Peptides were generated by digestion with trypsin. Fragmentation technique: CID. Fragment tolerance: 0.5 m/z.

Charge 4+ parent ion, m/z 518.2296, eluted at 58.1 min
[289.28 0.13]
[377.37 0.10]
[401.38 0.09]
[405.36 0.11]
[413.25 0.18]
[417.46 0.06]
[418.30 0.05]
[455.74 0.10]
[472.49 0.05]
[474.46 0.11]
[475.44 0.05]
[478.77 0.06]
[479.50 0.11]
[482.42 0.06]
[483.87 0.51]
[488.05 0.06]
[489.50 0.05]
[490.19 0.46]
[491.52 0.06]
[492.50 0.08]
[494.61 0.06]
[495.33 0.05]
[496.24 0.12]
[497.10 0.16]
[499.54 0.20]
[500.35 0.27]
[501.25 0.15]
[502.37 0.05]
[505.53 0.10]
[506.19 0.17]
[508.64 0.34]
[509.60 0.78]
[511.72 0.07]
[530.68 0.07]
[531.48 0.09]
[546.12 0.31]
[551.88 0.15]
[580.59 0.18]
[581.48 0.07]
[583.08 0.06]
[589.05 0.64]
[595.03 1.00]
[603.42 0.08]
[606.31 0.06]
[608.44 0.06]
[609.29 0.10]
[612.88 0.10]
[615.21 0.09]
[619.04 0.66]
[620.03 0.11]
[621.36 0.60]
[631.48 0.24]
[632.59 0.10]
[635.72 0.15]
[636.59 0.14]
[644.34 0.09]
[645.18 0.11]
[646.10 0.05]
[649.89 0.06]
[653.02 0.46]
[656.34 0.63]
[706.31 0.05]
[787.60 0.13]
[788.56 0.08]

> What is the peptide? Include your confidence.
NC(+71.04)EQC(+57.02)KPFYYQHPER
Estimated probability: 0.85
Runners-up: anything else [0.15]

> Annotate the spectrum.
b2 at 289.28; y3 at 401.38; y10+++ at 455.74; y7++ at 497.10; b4 at 546.12; y13+++ at 595.03; y9++ at 619.04; b9++ at 621.36; y14+++ at 653.02; b5 at 706.31

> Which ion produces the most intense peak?
The signal at m/z 595.03 corresponds to y13+++, namely the last 13 residues (EQCKPFYYQHPER), charge 3+.